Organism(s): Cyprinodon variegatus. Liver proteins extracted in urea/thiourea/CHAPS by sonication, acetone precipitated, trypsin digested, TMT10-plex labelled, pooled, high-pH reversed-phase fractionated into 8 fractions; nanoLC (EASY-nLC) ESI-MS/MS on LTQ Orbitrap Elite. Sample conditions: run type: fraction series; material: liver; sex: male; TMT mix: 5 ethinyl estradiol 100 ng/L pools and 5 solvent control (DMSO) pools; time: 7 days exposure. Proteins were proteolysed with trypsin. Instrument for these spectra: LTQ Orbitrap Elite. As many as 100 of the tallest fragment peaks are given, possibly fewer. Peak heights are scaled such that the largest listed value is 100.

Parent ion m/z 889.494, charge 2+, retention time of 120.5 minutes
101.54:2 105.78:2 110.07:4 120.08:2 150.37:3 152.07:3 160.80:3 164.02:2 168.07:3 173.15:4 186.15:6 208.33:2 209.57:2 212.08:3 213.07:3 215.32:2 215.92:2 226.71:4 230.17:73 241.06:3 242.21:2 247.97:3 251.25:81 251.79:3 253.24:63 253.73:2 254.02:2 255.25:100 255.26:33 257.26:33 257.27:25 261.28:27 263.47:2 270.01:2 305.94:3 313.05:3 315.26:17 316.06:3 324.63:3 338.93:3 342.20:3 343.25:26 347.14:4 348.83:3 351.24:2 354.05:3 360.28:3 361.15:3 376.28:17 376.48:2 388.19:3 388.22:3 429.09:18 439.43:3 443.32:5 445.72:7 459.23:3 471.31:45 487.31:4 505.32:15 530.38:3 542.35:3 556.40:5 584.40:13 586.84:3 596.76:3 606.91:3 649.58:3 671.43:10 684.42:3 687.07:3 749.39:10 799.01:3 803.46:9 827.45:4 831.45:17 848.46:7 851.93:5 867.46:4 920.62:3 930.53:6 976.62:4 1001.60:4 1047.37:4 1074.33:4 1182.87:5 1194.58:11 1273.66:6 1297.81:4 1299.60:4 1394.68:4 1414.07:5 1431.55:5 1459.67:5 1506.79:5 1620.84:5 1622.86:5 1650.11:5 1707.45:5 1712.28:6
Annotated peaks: y1 +K(tmt) (376.28) | y2 +E (505.32) | y4 +ED (749.39) | y5 +V (848.46) | y8 +SC(cam)V (1194.58) | b1 +(tmt)-L (343.25) | b2 +Q (471.31) | b3 +I (584.40) | b4 +S (671.43) | b5 +C(cam) (831.45) | b6 +V (930.53) | b9 +VED (1273.66) | y2-H2O (487.31) | a1 (315.26) | a2 (443.32) | a3 (556.40) | int(SC(cam)V) (347.14) | int(ISC(cam)) (361.15) | intact tag (230.17)
Peptide matches:
1. (tmt)-LQISC(cam)VVEDEK(tmt) | 0.99
PTMs: a TMT 6/10/11-plex tag on the N-terminus, carbamidomethylation on C5 and a TMT 6/10/11-plex tag on K11 | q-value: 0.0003 | Species: Cyprinodon variegatus | Measured neutral mass: 1776.973 Da | Order not fixed by the main ion series: E8-D9